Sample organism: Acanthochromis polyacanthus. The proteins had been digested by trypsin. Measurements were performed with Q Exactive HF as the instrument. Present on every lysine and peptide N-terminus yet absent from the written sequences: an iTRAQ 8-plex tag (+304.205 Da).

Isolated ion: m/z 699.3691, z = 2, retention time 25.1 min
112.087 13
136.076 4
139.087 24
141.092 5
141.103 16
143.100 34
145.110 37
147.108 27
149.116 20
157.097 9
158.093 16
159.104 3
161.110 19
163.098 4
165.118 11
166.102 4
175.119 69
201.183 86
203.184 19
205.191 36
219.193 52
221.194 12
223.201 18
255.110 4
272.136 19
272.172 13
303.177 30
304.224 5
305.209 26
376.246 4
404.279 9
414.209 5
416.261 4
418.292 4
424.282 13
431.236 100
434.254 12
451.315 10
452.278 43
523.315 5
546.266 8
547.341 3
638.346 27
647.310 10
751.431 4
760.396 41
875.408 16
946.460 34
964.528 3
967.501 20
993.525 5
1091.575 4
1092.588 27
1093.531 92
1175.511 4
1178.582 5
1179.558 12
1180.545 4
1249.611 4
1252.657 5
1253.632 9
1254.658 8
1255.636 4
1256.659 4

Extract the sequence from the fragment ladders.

Precursor record: m/z 699.3691 | charge 2+ | neutral mass 1396.724 Da.

Start at 19.018 (water plus a proton) and follow the y series from the C-terminus:
y1 175.119: +156.101 = R
y ion 431.236: +256.117 = maybe Q + Q
y ion 546.266: +115.030 = D
y ion 647.310: +101.044 = T
y ion 760.396: +113.086 = L/I
y ion 875.408: +115.012 = D
y ion 946.460: +71.052 = A
From the last y ion up to MH+: 451.27 = F with the terminal +304.21

b series, reading in from the N-terminus, initial value a proton (1.007):
b1 452.278: +451.271 = F with the terminal +304.21
b2 523.315: +71.037 = A
b3 638.346: +115.031 = D
b4 751.431: +113.085 = L/I
b6 967.501: +216.070 = a gap that fits D + T, or E + S (order open)

From these steps alone: FADLTD[256.117 Da]R. L is written for L/I.

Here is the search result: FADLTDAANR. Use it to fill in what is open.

The gap of 256.117 is AAN, calculated 256.117.
Peptide mass: 1396.725 Da (calculated).

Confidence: very high
Matched peaks: y1 +R (175.12), y4 +AAN (431.24), y5 +D (546.27), y6 +T (647.31), y7 +L (760.40), y8 +D (875.41), y9 +A (946.46), b1 +F (452.28), b2 +A (523.32), b3 +D (638.35), b4 +L (751.43), b6 +TD (967.50), y1-NH3 (158.09), y2-NH3 (272.14), y4-NH3 (414.21), b8-H2O (1091.58), a1 (424.28), imm R-NH3 (112.09)